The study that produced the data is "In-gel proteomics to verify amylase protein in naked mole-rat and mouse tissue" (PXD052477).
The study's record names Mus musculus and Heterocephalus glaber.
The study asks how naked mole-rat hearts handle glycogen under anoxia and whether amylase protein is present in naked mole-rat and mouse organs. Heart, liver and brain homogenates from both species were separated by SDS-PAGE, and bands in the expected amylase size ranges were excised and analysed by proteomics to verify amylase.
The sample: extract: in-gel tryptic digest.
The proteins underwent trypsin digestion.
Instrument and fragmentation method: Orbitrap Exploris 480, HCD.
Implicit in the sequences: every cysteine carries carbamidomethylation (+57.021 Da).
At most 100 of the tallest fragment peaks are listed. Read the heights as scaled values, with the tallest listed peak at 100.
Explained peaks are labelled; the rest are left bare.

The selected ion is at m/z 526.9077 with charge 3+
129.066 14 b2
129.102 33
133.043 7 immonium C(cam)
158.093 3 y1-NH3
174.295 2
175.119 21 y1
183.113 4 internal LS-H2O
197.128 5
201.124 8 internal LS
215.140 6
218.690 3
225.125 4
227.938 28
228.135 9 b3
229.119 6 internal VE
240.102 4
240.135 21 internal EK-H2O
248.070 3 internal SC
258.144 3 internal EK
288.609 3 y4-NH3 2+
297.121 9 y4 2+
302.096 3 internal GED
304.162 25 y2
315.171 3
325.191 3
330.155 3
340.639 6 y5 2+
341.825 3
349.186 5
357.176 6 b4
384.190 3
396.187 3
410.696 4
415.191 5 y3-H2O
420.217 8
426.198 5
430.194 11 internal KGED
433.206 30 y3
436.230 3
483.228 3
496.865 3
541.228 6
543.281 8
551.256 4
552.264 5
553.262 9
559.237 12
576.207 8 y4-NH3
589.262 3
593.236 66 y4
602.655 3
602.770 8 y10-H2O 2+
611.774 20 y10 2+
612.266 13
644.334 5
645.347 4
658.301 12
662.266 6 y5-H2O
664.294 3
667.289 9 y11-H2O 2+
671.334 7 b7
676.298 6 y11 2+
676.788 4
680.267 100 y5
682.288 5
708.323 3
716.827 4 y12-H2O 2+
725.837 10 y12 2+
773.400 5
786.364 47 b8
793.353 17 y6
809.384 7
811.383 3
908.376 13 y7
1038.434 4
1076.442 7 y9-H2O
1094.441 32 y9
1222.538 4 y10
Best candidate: GAVEKGEDLSCEER
Match confidence: 99%
Molecular formula: C62H103N19O27S; Error: +1.3 ppm; Bonds covered: 11 of 13; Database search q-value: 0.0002; Species: Heterocephalus glaber; Neutral mass: 1577.701 Da; Residues the ladder does not order: G1-A2, G6-E7